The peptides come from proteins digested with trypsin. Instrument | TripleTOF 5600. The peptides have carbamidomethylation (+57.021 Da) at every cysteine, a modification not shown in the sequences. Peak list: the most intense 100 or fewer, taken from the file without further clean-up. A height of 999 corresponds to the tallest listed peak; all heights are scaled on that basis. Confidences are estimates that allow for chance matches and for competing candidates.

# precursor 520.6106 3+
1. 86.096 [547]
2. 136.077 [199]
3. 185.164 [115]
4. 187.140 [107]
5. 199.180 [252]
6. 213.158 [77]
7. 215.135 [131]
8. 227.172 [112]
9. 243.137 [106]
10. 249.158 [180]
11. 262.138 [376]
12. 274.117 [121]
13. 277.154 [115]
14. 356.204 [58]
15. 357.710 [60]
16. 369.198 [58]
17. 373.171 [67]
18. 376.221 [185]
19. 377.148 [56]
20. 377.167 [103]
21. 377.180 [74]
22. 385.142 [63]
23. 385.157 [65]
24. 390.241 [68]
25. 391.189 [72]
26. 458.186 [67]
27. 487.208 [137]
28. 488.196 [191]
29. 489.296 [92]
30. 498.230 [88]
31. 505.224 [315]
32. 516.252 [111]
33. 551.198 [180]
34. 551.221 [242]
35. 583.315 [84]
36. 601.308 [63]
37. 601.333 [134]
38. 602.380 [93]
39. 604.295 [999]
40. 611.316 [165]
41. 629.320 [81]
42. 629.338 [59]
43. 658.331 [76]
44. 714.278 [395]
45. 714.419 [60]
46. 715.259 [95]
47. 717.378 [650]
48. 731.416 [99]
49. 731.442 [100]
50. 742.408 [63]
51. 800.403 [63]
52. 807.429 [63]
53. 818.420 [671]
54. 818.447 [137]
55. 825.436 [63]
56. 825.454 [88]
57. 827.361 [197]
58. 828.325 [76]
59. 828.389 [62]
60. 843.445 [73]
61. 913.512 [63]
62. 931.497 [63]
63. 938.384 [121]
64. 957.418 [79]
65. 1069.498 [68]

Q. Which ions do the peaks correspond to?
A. 86.096 = immonium L/I; 185.164 = int(LV-CO); 199.180 = a2; 213.158 = int(LV); 227.172 = b2; 262.138 = y2; 274.117 = int(SW); 377.167 = y3; 458.186 = int(VQDD); 487.208 = y4-H2O; 488.196 = y4-NH3; 505.224 = y4; 601.333 = a5; 604.295 = y5; 611.316 = b5-H2O; 629.338 = b5; 658.331 = y11-H2O^2; 714.419 = a6; 717.378 = y6; 742.408 = b6; 800.403 = y7-H2O; 818.420 = y7; 825.454 = b7-H2O; 843.445 = b7; 913.512 = y8-H2O; 931.497 = y8

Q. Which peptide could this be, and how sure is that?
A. LLESWLTLVQDDK, 99%

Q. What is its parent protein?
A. Exportin-4 (XPO4, Q9C0E2), residues 406 to 418.

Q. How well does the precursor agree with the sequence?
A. The m/z should be 520.6154 in theory, so the error is -9.2 ppm.

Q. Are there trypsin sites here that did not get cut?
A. Zero missed sites.

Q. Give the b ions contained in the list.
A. b2, b5, b6 and b7.